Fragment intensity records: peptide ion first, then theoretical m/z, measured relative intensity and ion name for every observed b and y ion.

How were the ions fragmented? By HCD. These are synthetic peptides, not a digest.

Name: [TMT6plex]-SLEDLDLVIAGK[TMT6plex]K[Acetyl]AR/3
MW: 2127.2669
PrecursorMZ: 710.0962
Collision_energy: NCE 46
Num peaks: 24
175.119 29 y1
246.156 6 y2
317.202 38 b1
415.774 4 y5++
416.262 6 y3
430.286 23 b2
451.293 5 y6++
507.835 6 y7++
557.369 5 y8++
559.329 29 b3
613.911 7 y9++
674.356 89 b4
727.966 2 y11++
773.519 2 y4
785.480 2 y12++
787.440 10 b5
830.541 11 y5
901.578 22 y6
902.467 100 b6
1014.662 21 y7
1015.551 11 b7
1113.731 8 y8
1226.815 7 y9
1341.842 5 y10

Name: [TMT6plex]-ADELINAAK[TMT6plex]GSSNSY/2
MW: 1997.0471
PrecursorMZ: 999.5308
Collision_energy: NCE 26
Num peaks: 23
269.113 1 y2
301.207 25 b1
383.156 1 y3
416.234 100 b2
545.277 46 b3
614.242 5 y6
658.361 48 b4
692.914 83 b9++
721.424 21 b10++
764.940 36 b11++
771.445 50 b5
808.456 24 b12++
865.478 52 b13++
885.488 19 b6
908.994 54 b14++
956.525 19 b7
971.500 20 y7
1027.562 12 b8
1042.537 16 y8
1113.574 10 y9
1227.617 14 y10
1340.701 4 y11
1453.785 1 y12

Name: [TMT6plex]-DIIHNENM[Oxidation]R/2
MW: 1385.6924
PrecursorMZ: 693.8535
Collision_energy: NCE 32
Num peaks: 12
175.119 99 y1
345.197 100 b1
458.281 86 b2
476.258 28 b6++
533.280 24 b7++
571.365 81 b3
708.424 54 b4
816.342 26 y6
822.467 28 b5
951.510 46 b6
1042.510 23 y8
1065.553 28 b7

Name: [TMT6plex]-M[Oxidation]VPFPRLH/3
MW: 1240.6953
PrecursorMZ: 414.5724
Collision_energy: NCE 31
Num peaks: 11
156.077 10 y1
261.661 9 y4++
269.161 3 y2
377.206 32 b1
425.262 3 y3
476.274 69 b2
487.278 8 b6++
522.315 100 y4
669.383 19 y5
720.395 2 b4
766.436 22 y6

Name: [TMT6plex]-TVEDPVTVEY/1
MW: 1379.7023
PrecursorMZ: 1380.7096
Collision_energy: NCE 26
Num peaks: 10
331.218 3 b1
430.286 5 b2
559.329 11 b3
674.356 100 b4
707.361 4 y6
771.409 4 b5
870.477 24 b6
971.525 20 b7
1070.593 34 b8
1199.636 32 b9

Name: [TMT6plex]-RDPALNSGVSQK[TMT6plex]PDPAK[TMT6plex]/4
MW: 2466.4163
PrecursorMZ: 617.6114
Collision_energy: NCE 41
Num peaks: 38
193.639 4 b1++
251.153 24 b2++
272.686 4 y3++
299.679 2 b3++
335.198 8 b4++
376.276 25 y1
386.271 4 b1
391.740 6 b5++
447.313 8 y2
448.761 13 b6++
492.277 6 b7++
501.298 13 b2
520.788 19 b8++
544.366 100 y3
557.355 4 y6++
570.322 11 b9++
571.333 8 b12+++
598.351 1 b3
613.838 5 b10++
621.385 2 y7++
642.027 15 b14+++
659.393 4 y4
664.901 8 y8++
669.388 6 b4
677.867 4 b11++
714.435 2 y9++
742.945 3 y10++
756.445 17 y5
782.472 3 b5
786.461 6 y11++
843.483 2 y12++
856.496 2 b12++
896.515 3 b6
962.536 3 b14++
1040.569 4 b8
1041.583 2 y16++
1139.637 1 b9
1354.728 2 b11

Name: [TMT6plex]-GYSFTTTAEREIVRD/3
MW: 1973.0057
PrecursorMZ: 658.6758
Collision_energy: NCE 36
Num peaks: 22
134.045 11 y1
287.192 22 b1
290.146 22 y2
389.214 22 y3
394.225 78 y6++
450.255 22 b2
502.298 44 y4
537.287 89 b3
544.788 11 y9++
631.341 56 y5
672.343 22 b10++
684.355 100 b4
719.370 11 y12++
736.865 67 b11++
762.886 22 y13++
785.403 67 b5
793.407 67 b12++
842.941 67 b13++
844.418 33 y14++
886.451 22 b6
987.498 11 b7
1187.578 22 b9

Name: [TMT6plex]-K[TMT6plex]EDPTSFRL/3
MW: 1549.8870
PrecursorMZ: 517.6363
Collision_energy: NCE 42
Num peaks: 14
132.102 2 y1
288.203 1 y2
294.218 3 b1++
358.739 8 b2++
416.252 100 b3++
435.271 1 y3
464.779 3 b4++
515.303 7 b5++
522.303 2 y4
558.819 8 b6++
623.351 3 y5
632.353 3 b7++
720.404 38 y6
831.498 1 b3

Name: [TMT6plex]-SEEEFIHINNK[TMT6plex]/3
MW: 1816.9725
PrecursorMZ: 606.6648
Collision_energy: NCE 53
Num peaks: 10
317.202 28 b1
376.276 21 y1
446.245 50 b2
490.319 11 y2
575.287 75 b3
604.362 15 y3
704.330 100 b4
717.446 5 y4
851.398 24 b5
964.482 2 b6